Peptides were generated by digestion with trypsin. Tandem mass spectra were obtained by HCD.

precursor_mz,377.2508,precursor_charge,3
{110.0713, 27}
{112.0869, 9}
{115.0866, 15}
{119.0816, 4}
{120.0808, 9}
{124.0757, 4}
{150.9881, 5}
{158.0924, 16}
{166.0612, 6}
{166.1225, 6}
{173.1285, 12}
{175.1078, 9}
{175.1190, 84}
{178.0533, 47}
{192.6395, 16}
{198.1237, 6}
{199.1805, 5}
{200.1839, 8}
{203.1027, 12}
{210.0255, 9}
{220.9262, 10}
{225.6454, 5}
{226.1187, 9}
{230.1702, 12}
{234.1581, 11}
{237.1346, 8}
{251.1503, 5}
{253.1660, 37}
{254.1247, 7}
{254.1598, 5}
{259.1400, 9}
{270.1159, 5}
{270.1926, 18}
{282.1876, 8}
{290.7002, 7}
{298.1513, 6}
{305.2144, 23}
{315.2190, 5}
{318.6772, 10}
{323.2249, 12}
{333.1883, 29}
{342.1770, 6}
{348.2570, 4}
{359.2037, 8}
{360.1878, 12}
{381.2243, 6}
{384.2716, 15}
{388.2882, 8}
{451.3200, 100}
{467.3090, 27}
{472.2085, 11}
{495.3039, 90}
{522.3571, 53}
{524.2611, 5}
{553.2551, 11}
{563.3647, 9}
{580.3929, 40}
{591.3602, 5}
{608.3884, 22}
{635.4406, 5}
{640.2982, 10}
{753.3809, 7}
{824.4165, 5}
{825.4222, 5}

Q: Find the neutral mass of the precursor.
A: 1128.731 Da, found by subtracting 1.00728 from the m/z and multiplying the difference by 3.

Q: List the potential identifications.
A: IRPQLAK(tmtpro) [probable]

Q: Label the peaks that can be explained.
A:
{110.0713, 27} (unassigned)
{112.0869, 9} (immonium R-NH3)
{115.0866, 15} (unassigned)
{119.0816, 4} (unassigned)
{120.0808, 9} (unassigned)
{124.0757, 4} (unassigned)
{150.9881, 5} (unassigned)
{158.0924, 16} (unassigned)
{166.0612, 6} (unassigned)
{166.1225, 6} (unassigned)
{173.1285, 12} (unassigned)
{175.1078, 9} (unassigned)
{175.1190, 84} (b3-H2O^2)
{178.0533, 47} (unassigned)
{192.6395, 16} (unassigned)
{198.1237, 6} (int. PQ-CO)
{199.1805, 5} (unassigned)
{200.1839, 8} (unassigned)
{203.1027, 12} (unassigned)
{210.0255, 9} (unassigned)
{220.9262, 10} (unassigned)
{225.6454, 5} (unassigned)
{226.1187, 9} (int. PQ)
{230.1702, 12} (unassigned)
{234.1581, 11} (unassigned)
{237.1346, 8} (unassigned)
{251.1503, 5} (unassigned)
{253.1660, 37} (b2-NH3)
{254.1247, 7} (unassigned)
{254.1598, 5} (int. RP)
{259.1400, 9} (unassigned)
{270.1159, 5} (unassigned)
{270.1926, 18} (b2)
{282.1876, 8} (unassigned)
{290.7002, 7} (unassigned)
{298.1513, 6} (unassigned)
{305.2144, 23} (tag ion)
{315.2190, 5} (unassigned)
{318.6772, 10} (unassigned)
{323.2249, 12} (unassigned)
{333.1883, 29} (unassigned)
{342.1770, 6} (unassigned)
{348.2570, 4} (unassigned)
{359.2037, 8} (unassigned)
{360.1878, 12} (unassigned)
{381.2243, 6} (unassigned)
{384.2716, 15} (unassigned)
{388.2882, 8} (unassigned)
{451.3200, 100} (y1)
{467.3090, 27} (a4)
{472.2085, 11} (unassigned)
{495.3039, 90} (b4)
{522.3571, 53} (y2)
{524.2611, 5} (unassigned)
{553.2551, 11} (unassigned)
{563.3647, 9} (unassigned)
{580.3929, 40} (a5)
{591.3602, 5} (b5-NH3)
{608.3884, 22} (b5)
{635.4406, 5} (y3)
{640.2982, 10} (unassigned)
{753.3809, 7} (unassigned)
{824.4165, 5} (unassigned)
{825.4222, 5} (unassigned)

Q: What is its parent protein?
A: Kinesin-like protein KIF21A (Kif21a, Q9QXL2, Mus musculus), residues 16 to 22; number of other genes with the same peptide: 2.

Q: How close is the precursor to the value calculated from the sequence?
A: The m/z calculates to 377.2507, so the error is +0.2 ppm.